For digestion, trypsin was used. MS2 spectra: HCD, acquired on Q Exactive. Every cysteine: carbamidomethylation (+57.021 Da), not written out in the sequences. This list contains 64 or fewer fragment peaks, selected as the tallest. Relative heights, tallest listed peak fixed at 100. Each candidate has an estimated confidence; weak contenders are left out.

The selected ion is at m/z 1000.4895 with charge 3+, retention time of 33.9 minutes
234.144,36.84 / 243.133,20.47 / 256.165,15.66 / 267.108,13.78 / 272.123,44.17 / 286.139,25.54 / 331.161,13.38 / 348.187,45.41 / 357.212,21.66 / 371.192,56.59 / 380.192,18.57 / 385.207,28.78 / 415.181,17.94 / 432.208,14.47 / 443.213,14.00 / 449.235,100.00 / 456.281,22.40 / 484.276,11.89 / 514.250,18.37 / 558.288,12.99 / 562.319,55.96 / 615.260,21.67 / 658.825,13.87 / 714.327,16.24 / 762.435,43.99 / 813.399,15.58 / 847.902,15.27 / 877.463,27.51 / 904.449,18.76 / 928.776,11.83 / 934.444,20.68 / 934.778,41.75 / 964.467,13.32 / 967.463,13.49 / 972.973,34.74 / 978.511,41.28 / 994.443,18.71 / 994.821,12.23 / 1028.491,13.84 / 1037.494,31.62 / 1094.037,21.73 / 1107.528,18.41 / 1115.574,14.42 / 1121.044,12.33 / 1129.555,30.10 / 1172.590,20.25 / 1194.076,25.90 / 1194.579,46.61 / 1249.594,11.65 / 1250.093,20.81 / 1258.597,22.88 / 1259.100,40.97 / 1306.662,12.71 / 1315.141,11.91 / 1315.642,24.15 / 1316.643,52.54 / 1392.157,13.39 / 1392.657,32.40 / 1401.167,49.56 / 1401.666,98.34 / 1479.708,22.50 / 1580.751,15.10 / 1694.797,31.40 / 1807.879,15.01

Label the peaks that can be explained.
234.14: y2
243.13: internal LE
256.17: b3
267.11: internal EH
272.12: internal VGD
286.14: internal GDL
331.16: y3-NH3
348.19: y3
371.19: b4
380.19: internal IEH
385.21: internal VGDL
415.18: internal GDLE
432.21: y4-NH3
443.21: internal LEEA
449.24: y4
456.28: a5
484.28: b5
558.29: y10^2
562.32: y5
658.83: y13^2
762.44: y7
813.40: b8
847.90: y16^2
877.46: y8
904.45: y17^2
934.44: b18-NH3^2
964.47: y18-NH3^2
967.46: y27^3
972.97: y18^2
978.51: y9
994.82: p-NH3^3
1028.49: y19-H2O^2
1037.49: y19^2
1094.04: y20^2
1115.57: y10
1121.04: y21-NH3^2
1129.56: y21^2
1172.59: y11
1194.08: y22^2
1194.58: y22^2 iso1
1249.59: y23-H2O^2
1250.09: y23-NH3^2
1258.60: y23^2
1259.10: y23^2 iso1
1315.14: y24^2
1315.64: y24^2 iso1
1316.64: y13
1392.16: y26-H2O^2
1392.66: y26-NH3^2
1401.17: y26^2
1401.67: y26^2 iso1
1479.71: y14
1580.75: y15
1694.80: y16
1807.88: y17

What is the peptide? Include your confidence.
  VVGDLEEAIEHINTYGSGHTDSIITNSK (99%)